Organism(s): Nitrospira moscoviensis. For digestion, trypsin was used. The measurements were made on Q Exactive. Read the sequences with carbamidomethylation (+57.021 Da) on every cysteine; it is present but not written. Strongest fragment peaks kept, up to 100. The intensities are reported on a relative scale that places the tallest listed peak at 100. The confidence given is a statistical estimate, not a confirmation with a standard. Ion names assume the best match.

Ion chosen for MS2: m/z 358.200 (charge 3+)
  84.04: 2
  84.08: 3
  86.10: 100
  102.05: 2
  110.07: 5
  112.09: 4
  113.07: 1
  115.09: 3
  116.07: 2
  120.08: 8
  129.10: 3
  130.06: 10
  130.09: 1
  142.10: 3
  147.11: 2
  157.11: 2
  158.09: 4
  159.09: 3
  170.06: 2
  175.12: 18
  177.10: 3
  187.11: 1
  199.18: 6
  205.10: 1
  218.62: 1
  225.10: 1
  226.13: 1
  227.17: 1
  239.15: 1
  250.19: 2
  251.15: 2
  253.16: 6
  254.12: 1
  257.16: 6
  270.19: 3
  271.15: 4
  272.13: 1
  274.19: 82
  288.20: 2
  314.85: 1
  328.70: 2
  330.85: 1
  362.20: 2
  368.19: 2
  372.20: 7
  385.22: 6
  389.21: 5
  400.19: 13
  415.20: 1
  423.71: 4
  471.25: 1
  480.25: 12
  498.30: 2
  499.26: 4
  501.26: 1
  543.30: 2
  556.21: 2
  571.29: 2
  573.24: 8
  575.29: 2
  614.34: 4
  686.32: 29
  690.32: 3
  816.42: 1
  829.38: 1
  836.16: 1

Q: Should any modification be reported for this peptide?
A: No modification to report.

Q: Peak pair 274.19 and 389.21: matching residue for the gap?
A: The gap amounts to 115.02; the matching residue is aspartate (D) at residue mass 115.03.

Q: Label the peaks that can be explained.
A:
m/z 86.10: imm. L/I
m/z 112.09: imm. R-NH3
m/z 157.11: y1-H2O
m/z 158.09: y1-NH3
m/z 159.09: imm. W
m/z 175.12: y1
m/z 199.18: a2
m/z 227.17: b2
m/z 257.16: y2-NH3
m/z 270.19: internal LR
m/z 274.19: y2
m/z 385.22: internal LRD
m/z 389.21: y3
m/z 415.20: y6-NH3++
m/z 423.71: y6++
m/z 471.25: y7-H2O++
m/z 480.25: y7++
m/z 498.30: b4
m/z 571.29: internal LRDW
m/z 573.24: internal RDWD
m/z 575.29: y4
m/z 690.32: y5
m/z 829.38: y6-NH3

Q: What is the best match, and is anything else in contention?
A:
#1 LLRDWDVR, probability 0.99

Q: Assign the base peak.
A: The signal at m/z 86.10 is annotated imm. L/I: the immonium ion of leucine or isoleucine.

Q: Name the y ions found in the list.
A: y1, y2, y3, y4, y5, y6 and y7.